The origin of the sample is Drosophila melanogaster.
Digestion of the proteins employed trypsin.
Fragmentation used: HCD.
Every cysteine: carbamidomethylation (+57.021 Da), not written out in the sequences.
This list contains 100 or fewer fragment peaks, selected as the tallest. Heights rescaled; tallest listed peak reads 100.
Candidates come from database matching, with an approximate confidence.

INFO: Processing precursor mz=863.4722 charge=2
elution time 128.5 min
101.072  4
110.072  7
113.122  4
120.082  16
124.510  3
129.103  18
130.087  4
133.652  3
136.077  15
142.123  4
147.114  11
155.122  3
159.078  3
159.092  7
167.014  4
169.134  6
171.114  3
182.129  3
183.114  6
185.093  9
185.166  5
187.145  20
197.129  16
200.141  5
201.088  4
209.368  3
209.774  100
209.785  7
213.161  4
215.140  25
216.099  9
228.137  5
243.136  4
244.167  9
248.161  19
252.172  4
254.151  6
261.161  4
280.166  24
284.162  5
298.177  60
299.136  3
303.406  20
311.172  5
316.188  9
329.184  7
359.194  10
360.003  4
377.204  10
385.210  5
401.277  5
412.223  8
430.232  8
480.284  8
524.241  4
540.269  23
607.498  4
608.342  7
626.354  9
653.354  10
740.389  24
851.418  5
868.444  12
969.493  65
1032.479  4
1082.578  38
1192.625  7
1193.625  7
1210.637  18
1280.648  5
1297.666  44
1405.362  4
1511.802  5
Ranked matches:
1) LTTLSQITQSLYETK (confidence 0.99)
Chemical formula: C76H128N18O27 | Calculated mass: 1724.9196 Da | Precursor error: +5.9 ppm | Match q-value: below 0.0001 | Organism: Drosophila melanogaster | Observed mass: 1724.930 Da | Residues the ladder does not order: L1-T2
Explained peaks:
mz,ion
147.114,y1
248.161,y2
377.204,y3
540.269,y4
653.354,y5
740.389,y6
868.444,y7
969.493,y8
1082.578,y9
1210.637,y10
1297.666,y11
1511.802,y13
215.140,b2
316.188,b3
129.103,y1-H2O
130.087,y1-NH3
359.194,y3-H2O
851.418,y7-NH3
1192.625,y10-H2O
1280.648,y11-NH3
197.129,b2-H2O
298.177,b3-H2O
626.354,b6-H2O
187.145,a2
216.099,internal SQ
311.172,internal LSQ-H2O
329.184,internal LSQ
430.232,internal TLSQ
101.072,imm Q
136.077,imm Y
1193.625,y10-H2O M+1